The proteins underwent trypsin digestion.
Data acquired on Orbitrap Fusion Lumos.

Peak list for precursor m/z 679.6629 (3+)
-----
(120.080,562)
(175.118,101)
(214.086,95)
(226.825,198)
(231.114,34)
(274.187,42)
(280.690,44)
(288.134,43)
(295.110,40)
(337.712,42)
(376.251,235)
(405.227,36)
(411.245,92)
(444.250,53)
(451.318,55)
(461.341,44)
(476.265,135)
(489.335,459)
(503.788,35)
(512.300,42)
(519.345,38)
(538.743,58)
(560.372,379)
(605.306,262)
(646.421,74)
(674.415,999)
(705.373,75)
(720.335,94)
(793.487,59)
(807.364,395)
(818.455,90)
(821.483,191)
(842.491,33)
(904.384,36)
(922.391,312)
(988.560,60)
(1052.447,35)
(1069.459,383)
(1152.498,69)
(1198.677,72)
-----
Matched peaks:
175.118 → y1+ +R
274.187 → y2+ +V
405.227 → y3+ +M
476.265 → y4+ +A
605.306 → y5+ +E
720.335 → y6+ +D
807.364 → y7+ +S
922.391 → y8+ +D
1069.459 → y9+ +F
376.251 → b1+ +(tmtpro)-A
489.335 → b2+ +L
560.372 → b3+ +A
674.415 → b4+ +N
821.483 → b5+ +F
904.384 → y8-H2O+
1152.498 → y10-CH4SO+
461.341 → a2+
646.421 → a4+
793.487 → a5+
231.114 → int. MV
295.110 → int. FM(ox)
120.080 → F immonium
First choice: (tmtpro)-ALANFM(ox)FDSDEAMVR
Est. probability: 99%
PTMs: a TMTpro tag on the N-terminus and oxidation on M6
Molecular formula: C82[13C]7H138N20[15N]2O28S2
Precursor error: +0.0 ppm
Bonds covered: 14 of 14
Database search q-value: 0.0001
Neutral mass: 2035.967 Da
Order not shown by the fragments: none